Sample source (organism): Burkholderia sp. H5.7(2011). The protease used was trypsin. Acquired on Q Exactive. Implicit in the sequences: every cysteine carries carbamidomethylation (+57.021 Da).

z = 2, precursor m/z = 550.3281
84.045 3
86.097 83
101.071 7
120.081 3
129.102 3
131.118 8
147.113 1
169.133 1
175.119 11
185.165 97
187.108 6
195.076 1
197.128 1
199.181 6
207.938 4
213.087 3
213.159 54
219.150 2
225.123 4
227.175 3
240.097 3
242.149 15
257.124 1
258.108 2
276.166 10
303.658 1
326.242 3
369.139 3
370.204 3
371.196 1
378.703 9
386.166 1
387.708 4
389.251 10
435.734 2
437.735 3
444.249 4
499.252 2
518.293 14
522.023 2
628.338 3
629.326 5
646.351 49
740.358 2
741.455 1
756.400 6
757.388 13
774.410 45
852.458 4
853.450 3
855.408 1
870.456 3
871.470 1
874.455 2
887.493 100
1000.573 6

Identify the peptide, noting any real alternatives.
VILQQEITR
Match confidence: almost certain, 99%

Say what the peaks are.
Imm-E-H2O at 84.05, Imm-L/I at 86.10, Imm-Q at 101.07, y1 at 175.12, a2 at 185.17, internal IL-CO at 199.18, b2 at 213.16, internal IL at 227.18, internal QE-H2O at 240.10, internal LQ at 242.15, internal QQ at 257.12, internal QE at 258.11, y2 at 276.17, b3 at 326.24, y6-H2O(2+) at 378.70, internal QQE at 386.17, y6(2+) at 387.71, y3 at 389.25, y7-NH3(2+) at 435.73, y7(2+) at 444.25, internal LQQE at 499.25, y4 at 518.29, y5-H2O at 628.34, y5-NH3 at 629.33, y5 at 646.35, y6-H2O at 756.40, y6-NH3 at 757.39, y6 at 774.41, y7 at 887.49, y8 at 1000.57

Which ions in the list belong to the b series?
b2 and b3.